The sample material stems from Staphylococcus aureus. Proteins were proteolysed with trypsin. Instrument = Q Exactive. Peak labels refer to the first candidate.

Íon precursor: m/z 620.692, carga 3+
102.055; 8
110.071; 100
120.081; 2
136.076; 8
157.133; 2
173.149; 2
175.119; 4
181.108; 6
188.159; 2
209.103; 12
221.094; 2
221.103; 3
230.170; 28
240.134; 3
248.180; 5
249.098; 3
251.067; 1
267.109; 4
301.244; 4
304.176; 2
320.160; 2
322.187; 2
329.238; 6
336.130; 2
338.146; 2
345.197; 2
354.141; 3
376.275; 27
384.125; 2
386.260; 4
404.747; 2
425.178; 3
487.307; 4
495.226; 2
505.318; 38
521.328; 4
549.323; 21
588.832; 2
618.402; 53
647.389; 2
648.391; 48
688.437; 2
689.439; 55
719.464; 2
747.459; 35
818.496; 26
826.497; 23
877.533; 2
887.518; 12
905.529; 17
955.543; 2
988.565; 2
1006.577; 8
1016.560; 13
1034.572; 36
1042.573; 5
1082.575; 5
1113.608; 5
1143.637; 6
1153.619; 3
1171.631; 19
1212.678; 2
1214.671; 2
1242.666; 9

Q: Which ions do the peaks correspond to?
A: y1 at 376.28; y2 at 505.32; y3 at 618.40; y4 at 689.44; y5 at 826.50; y6 at 955.54; y7 at 1042.57; y8 at 1113.61; y9 at 1212.68; b1 at 329.24; b2 at 386.26; b3 at 549.32; b4 at 648.39; b5 at 747.46; b6 at 818.50; b7 at 905.53; b8 at 1034.57; b9 at 1171.63; b10 at 1242.67; y2-18 at 487.31; y5-18^2 at 404.75; b7-18 at 887.52; b8-18 at 1016.56; b9-18 at 1153.62; a1 at 301.24; a3 at 521.33; a5 at 719.46; a7 at 877.53; a8 at 1006.58; a9 at 1143.64; a10 at 1214.67; int HA-28 at 181.11; int HA at 209.10; int GY at 221.09; int EH-18 at 249.10; int EH at 267.11; int GYV at 320.16; int HAI at 322.19; int SEH-18 at 336.13; int EHA at 338.15; int SEH at 354.14; int ASEH at 425.18; immonium E at 102.06; immonium H at 110.07; immonium Y at 136.08; cleaved tag at 230.17

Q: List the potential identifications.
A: (tmt)-VGYVVASEHAIEK(tmt) [0.99]

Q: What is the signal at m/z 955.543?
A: m/z 955.543 is assigned as y6, that is, the last 6 residues (EHAIEK), charge 1+.